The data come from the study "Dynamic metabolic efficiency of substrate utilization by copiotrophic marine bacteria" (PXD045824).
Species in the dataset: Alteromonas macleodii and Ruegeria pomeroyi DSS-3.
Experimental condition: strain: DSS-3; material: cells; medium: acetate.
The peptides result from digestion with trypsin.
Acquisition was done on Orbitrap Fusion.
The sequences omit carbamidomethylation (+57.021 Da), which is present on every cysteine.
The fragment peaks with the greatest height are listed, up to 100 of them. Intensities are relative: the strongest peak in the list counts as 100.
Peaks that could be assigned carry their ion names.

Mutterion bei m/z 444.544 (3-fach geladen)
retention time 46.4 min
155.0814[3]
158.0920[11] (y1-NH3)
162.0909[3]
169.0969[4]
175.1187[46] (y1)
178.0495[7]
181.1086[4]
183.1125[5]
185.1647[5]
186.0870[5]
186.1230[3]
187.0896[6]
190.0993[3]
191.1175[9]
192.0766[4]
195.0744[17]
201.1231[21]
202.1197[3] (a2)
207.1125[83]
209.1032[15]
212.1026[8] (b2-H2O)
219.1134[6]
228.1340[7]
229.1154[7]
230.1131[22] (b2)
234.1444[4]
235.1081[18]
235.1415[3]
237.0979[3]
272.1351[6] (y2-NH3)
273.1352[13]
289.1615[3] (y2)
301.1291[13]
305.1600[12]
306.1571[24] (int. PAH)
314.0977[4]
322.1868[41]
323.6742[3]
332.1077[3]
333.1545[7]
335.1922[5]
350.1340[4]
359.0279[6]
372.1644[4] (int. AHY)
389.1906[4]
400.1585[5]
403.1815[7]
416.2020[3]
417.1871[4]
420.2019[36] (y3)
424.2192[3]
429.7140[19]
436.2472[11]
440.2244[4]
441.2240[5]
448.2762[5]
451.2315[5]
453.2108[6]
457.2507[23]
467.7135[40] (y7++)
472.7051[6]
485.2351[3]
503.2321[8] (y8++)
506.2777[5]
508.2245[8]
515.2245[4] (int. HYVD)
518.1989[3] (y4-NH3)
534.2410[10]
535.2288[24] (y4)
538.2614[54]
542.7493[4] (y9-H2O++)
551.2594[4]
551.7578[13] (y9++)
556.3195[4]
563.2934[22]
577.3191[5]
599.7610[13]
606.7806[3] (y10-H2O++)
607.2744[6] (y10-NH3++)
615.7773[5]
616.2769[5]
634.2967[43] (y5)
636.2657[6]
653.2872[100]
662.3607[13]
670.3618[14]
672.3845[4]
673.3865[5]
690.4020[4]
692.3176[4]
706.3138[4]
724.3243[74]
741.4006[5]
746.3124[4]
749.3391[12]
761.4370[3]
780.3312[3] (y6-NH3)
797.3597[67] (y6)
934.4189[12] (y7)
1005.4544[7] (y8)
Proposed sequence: TQPAHYVDMNR
Posterior probability: 99%
Elemental formula: C56H86N18O18S
Calculated monoisotopic mass: 1330.6088 Da
Cleavages seen: 9 of 10
Source protein: L-ornithine N(alpha)-acyltransferase (SPO1980, Q5LRZ0)
Residues: 177-187
Observed mass: 1330.610 Da
Order taken from the database: T1-Q2